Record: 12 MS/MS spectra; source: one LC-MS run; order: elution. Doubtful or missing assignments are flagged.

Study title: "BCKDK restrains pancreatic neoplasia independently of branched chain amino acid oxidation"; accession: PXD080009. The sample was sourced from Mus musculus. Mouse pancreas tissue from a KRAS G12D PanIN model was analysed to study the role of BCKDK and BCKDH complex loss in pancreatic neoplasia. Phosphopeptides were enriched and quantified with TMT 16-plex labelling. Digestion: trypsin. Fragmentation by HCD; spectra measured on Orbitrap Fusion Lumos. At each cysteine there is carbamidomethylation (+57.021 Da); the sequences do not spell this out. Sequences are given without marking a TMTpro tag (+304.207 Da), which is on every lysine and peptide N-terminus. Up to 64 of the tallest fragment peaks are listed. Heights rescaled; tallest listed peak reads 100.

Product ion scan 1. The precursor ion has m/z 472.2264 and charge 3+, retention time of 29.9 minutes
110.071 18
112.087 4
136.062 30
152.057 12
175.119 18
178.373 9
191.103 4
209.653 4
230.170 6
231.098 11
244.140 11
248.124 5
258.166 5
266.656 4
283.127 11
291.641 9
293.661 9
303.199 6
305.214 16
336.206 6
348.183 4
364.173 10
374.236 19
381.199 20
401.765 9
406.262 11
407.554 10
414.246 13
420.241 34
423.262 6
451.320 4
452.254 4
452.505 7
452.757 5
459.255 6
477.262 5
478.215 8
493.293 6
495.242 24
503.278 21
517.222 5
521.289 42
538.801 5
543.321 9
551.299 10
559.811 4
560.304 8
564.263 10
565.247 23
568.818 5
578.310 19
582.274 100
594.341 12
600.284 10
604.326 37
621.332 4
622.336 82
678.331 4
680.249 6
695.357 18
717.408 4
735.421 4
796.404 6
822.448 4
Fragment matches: 110.071 = immonium H, 112.087 = immonium R-NH3, 175.119 = y1, 191.103 = y3-H3PO4^2, 244.140 = y2-H3PO4, 248.124 = y4-H3PO4^2, 291.641 = y5-H3PO4^2, 305.214 = whole tag, 348.183 = y6-H3PO4^2, 381.199 = y3-H3PO4, 420.241 = b1, 493.293 = a2, 495.242 = y4-H3PO4, 503.278 = b2-H2O, 521.289 = b2, 582.274 = y5-H3PO4, 594.341 = a3, 604.326 = b3-H2O, 622.336 = b3, 680.249 = y5, 695.357 = y6-H3PO4, 717.408 = b4-H2O, 735.421 = b4, 796.404 = y7-H3PO4, 822.448 = b5
Leading candidate: DTTISNHS[Phospho]R
How sure: very high
Chemical formula: C48[13C]7H93N16[15N]2O23P | Explained intensity: 60% | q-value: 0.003

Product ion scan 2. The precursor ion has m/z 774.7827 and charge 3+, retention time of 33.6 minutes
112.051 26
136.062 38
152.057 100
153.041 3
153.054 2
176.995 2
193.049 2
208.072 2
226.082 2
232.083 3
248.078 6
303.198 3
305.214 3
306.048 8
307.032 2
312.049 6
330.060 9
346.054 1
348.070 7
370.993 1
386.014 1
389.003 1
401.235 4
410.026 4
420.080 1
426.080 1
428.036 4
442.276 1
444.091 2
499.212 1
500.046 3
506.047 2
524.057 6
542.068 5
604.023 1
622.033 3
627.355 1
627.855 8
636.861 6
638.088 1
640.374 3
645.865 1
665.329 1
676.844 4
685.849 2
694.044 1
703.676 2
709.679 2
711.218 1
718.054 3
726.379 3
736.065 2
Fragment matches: none
Leading candidate: not identified

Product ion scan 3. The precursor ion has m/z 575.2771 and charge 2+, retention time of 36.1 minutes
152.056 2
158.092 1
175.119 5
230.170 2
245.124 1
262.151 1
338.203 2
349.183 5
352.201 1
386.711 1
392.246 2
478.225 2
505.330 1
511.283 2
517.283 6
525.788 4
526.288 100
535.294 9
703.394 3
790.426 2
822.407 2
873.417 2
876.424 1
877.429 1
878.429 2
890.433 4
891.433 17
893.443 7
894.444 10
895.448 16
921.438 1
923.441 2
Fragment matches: 158.092 = y1-NH3, 175.119 = y1, 245.124 = y2-NH3, 262.151 = y2, 349.183 = y3, 392.246 = b1, 478.225 = y4, 505.330 = b2, 526.288 = prec-H3PO4^2, 703.394 = b4-H3PO4, 790.426 = b5-H3PO4
Leading candidate: SIS[Phospho]ESSR
How sure: very low

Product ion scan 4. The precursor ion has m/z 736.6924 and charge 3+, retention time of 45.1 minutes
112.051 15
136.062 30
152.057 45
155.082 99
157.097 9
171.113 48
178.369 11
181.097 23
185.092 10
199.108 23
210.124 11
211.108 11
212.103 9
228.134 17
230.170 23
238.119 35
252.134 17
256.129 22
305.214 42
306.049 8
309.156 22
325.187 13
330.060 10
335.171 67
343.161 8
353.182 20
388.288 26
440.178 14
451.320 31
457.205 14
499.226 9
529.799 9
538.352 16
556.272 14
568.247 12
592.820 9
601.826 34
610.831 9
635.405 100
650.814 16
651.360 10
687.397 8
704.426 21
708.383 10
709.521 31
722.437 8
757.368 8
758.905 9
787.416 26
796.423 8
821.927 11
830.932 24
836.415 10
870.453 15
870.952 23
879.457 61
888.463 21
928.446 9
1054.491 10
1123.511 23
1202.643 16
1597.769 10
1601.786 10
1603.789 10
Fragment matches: none
Leading candidate: unidentified

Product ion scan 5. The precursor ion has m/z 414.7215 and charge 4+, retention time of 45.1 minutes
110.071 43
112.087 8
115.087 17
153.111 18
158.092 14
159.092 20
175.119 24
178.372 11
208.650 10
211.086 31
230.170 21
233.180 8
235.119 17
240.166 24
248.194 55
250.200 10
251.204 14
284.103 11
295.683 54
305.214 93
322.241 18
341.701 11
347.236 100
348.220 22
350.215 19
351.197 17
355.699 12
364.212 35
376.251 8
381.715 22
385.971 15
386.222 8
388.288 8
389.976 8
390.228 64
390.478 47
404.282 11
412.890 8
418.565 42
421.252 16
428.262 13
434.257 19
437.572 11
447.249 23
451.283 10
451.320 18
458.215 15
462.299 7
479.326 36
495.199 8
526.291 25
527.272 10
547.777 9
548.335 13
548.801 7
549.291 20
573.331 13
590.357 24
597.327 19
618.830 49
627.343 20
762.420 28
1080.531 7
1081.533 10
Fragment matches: 381.715 = b4^2, 412.890 = y7^3, 618.830 = y7^2, 762.420 = b4
Leading candidate: DREGYLS[Phospho]K
How sure: very low
Other contenders: DREGY[Phospho]LSK - very low
Localization is not certain.

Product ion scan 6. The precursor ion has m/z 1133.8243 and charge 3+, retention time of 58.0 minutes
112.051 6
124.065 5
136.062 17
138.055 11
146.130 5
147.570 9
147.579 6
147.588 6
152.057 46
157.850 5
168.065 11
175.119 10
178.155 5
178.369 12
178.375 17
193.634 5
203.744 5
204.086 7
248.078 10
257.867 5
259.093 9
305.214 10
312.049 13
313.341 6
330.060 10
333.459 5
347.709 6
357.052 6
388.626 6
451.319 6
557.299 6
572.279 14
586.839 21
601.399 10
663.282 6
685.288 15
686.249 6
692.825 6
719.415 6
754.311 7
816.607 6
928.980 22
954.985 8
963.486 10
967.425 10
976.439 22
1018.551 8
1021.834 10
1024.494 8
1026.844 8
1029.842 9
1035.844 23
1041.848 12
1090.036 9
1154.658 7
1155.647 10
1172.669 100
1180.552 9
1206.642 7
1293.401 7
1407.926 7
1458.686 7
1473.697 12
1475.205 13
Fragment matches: none
Leading candidate: not identified

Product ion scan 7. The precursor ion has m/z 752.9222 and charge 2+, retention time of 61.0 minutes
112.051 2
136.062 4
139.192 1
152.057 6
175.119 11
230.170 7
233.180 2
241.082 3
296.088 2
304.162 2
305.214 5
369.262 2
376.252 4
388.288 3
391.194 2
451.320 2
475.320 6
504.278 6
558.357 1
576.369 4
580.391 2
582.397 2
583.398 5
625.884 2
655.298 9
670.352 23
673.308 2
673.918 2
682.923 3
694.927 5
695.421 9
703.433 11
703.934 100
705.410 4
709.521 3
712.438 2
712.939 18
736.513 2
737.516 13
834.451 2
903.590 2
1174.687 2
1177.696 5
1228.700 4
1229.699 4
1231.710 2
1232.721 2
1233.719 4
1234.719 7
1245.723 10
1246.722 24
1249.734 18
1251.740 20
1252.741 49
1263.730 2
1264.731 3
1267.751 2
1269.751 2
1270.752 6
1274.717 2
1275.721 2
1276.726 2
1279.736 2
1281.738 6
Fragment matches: 175.119 = y1, 304.162 = y2, 305.214 = whole tag, 391.194 = y3, 504.278 = y4, 670.352 = y6-H3PO4, 703.934 = prec-H3PO4^2, 709.521 = a1, 737.516 = b1, 903.590 = b3-H3PO4
Leading candidate: KPS[Phospho]LSER
How sure: moderate

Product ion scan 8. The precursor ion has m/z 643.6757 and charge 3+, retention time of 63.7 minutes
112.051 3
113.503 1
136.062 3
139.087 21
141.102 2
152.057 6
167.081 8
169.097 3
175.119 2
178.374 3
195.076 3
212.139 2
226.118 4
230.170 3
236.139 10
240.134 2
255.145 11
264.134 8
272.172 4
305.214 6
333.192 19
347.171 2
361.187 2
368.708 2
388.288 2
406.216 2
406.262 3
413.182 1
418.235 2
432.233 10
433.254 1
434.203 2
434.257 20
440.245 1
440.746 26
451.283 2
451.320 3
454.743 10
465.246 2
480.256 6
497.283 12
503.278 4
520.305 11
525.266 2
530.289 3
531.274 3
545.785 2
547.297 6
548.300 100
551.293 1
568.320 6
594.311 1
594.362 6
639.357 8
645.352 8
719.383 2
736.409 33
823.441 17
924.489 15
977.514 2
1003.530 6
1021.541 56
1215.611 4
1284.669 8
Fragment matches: none
Leading candidate: unassigned

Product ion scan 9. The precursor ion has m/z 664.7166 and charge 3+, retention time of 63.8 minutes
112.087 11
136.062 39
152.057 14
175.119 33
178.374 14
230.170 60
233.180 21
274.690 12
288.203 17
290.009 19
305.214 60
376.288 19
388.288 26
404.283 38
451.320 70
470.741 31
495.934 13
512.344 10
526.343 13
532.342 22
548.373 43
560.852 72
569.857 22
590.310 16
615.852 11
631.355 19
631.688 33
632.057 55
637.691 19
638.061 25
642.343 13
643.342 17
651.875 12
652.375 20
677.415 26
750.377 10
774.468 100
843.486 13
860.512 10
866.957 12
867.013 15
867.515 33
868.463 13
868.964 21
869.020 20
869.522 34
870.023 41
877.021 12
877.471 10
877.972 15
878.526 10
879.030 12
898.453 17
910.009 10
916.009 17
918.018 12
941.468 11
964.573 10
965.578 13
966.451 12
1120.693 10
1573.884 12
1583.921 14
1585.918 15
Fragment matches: 305.214 = whole tag, 376.288 = a1, 404.283 = b1, 451.320 = y1, 526.343 = b4^2, 532.342 = b2, 560.852 = b5-H3PO4^2, 632.057 = prec-H3PO4^3, 677.415 = y3, 774.468 = y4, 843.486 = y5-H3PO4, 941.468 = y5, 1120.693 = b5-H3PO4
Leading candidate: VQSKS[Phospho]PPEK
How sure: moderate
Other contenders: VQSKS[Phospho]PEPK - very low
Two adjacent residues could be the other way round.

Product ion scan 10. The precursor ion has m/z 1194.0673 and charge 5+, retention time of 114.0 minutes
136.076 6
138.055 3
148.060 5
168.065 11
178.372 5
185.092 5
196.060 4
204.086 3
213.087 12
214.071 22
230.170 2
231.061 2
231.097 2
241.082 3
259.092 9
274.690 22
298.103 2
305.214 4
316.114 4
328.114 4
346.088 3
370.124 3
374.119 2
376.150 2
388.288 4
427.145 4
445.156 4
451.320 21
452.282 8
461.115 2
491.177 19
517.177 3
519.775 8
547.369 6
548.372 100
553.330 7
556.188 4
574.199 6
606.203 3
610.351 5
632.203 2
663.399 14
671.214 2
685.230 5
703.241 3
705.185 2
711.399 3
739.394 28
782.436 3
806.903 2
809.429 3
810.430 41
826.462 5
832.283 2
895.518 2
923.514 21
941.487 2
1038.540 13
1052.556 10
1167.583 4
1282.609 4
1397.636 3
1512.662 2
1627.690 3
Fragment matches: none
Leading candidate: unassigned

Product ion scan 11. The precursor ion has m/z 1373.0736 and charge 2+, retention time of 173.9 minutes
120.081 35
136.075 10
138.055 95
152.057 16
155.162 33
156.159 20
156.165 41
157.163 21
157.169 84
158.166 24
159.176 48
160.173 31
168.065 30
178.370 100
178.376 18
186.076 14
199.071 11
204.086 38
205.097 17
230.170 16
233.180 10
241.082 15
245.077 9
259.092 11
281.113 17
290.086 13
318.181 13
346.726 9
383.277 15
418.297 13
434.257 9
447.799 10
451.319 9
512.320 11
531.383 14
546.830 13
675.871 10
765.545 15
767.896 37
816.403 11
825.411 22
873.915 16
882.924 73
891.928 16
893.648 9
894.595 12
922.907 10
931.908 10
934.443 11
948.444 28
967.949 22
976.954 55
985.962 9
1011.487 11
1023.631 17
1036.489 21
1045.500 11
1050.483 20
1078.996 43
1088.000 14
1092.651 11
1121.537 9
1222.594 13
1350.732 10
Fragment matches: none
Leading candidate: no peptide assigned

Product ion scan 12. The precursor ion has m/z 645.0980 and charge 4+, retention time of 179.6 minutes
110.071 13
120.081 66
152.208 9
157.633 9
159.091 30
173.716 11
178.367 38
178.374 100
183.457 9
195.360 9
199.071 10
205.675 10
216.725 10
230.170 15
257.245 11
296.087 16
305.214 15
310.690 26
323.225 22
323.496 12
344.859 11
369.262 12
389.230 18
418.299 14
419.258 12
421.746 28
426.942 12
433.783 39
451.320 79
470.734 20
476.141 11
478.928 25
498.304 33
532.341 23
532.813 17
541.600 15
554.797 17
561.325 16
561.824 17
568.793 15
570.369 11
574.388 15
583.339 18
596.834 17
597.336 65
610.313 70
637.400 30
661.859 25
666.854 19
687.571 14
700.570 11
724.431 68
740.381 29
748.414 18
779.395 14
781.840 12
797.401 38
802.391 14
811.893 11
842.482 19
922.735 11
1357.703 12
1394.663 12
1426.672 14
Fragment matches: 110.071 = immonium H, 120.081 = immonium F, 159.091 = immonium W, 305.214 = whole tag, 310.690 = y2-NH3^2, 418.299 = b1, 419.258 = y4^2, 421.746 = b5-H3PO4^2, 451.320 = y1, 470.734 = b5^2, 568.793 = b7^2, 610.313 = b8-H2O^2, 637.400 = y2, 666.854 = b9-H2O^2, 724.431 = y3, 740.381 = b10^2, 748.414 = b11-H3PO4^2, 797.401 = b11^2, 842.482 = b5-H3PO4
Leading candidate: LFHGT[Phospho]PVTIENFLSWK
How sure: high
Chemical formula: C107[13C]14H184N23[15N]4O32P | Explained intensity: 42% | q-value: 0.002